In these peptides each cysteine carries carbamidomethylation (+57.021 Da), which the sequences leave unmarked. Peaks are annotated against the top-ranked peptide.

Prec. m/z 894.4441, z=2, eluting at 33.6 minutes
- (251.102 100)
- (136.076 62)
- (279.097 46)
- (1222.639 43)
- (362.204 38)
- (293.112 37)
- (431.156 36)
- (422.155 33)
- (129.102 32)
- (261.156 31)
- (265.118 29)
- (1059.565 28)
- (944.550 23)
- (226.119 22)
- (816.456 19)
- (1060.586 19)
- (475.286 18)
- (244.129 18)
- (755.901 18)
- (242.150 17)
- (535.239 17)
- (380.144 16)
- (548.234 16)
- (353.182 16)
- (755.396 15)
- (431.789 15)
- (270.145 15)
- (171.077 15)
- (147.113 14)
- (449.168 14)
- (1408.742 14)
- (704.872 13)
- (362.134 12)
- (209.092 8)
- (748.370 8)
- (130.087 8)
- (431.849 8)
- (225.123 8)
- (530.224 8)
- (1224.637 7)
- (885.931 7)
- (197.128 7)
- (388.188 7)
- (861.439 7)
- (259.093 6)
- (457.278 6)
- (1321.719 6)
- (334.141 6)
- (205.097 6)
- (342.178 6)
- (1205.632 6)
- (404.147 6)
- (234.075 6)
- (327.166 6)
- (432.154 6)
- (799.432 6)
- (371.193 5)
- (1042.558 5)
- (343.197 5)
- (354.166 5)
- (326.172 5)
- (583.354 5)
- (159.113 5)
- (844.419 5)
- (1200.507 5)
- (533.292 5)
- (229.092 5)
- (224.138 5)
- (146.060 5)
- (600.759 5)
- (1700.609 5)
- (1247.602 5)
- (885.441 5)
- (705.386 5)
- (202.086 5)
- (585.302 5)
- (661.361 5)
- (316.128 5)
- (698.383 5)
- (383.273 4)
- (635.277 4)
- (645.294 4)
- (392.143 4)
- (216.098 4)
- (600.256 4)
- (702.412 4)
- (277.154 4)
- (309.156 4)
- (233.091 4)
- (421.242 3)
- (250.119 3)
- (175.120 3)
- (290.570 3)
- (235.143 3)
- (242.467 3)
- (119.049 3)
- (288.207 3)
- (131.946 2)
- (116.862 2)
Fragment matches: 129.102: y1-H2O+, 130.087: y1-NH3+, 136.076: imm. Y, 147.113: y1+, 216.098: int(TN), 229.092: int(NN), 244.129: y2-NH3+, 251.102: a2+, 261.156: y2+, 265.118: int(YT), 279.097: b2+, 342.178: int(NNL), 362.134: b3-H2O+, 362.204: y3+, 380.144: b3+, 449.168: b4-H2O+, 457.278: y4-H2O+, 475.286: y4+, 548.234: b5-H2O+, 600.759: b10++, 661.361: y11++, 702.412: y6+, 704.872: y12++, 755.396: y13++, 755.901: y13++ 13C, 799.432: y7-NH3+, 816.456: y7+, 885.441: prec-H2O++, 885.931: prec-NH3++, 944.550: y8+, 1042.558: y9-NH3+, 1200.507: b10+, 1222.639: y10+, 1321.719: y11+, 1408.742: y12+
First choice: N[Deamidated]YTSVYDKNNLLTNK [secure]
PTMs: deamidation on N1 | Chemical formula: C78H122N20O28 | Matched intensity: 56% | Backbone bonds with an ion: 12 of 14 | Source protein: Guanine deaminase (GDA, Q9Y2T3) | Protein's organism: Homo sapiens | Precursor neutral mass: 1786.874 Da | Residues the ladder does not order: N1-Y2, Y6-D7

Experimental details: Sample organism: Homo sapiens. Digestion protease: trypsin. The technique used to fragment the peptides was HCD.